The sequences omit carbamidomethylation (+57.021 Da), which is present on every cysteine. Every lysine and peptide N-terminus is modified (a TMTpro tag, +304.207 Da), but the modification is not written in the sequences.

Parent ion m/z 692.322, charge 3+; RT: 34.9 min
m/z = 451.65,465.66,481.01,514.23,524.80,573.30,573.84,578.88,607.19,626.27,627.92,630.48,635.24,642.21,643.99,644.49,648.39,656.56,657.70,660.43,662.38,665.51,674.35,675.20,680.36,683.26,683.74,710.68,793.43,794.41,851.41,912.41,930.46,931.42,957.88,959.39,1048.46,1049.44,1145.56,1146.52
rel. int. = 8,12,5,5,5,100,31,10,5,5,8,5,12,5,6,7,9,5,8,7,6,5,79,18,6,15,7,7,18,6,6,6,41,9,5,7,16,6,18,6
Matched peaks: 1048.46 = y10, 524.80 = y10(2+), 1145.56 = y11, 573.30 = y11(2+), 793.43 = b6, 930.46 = b7, 465.66 = b7(2+), 514.23 = b8(2+), 660.43 = b5-H2O, 912.41 = b7-H2O, 931.42 = b7 iso1, 1049.44 = y10 iso1, 1146.52 = y11 iso1
Sequence: DGSGGDHPPGYENAGNAR
Estimated probability: 60%
Precursor neutral mass: 2073.944 Da

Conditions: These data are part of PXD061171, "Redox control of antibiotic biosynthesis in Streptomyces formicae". The biological material was derived from Streptomyces formicae. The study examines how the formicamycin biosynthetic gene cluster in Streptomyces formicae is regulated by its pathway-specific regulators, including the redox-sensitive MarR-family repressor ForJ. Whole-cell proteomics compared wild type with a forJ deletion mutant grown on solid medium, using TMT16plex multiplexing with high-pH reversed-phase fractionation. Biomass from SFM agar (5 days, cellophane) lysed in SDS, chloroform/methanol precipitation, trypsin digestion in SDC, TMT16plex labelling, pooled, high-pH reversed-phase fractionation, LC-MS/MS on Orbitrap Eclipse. Conditions of this sample: material: whole-cell biomass; medium: SFM agar; time: 5 days growth. Proteolysis: trypsin. Instrument used: Orbitrap Eclipse. Fragmentation used: CID. Fragment m/z values are accurate only to about 0.5.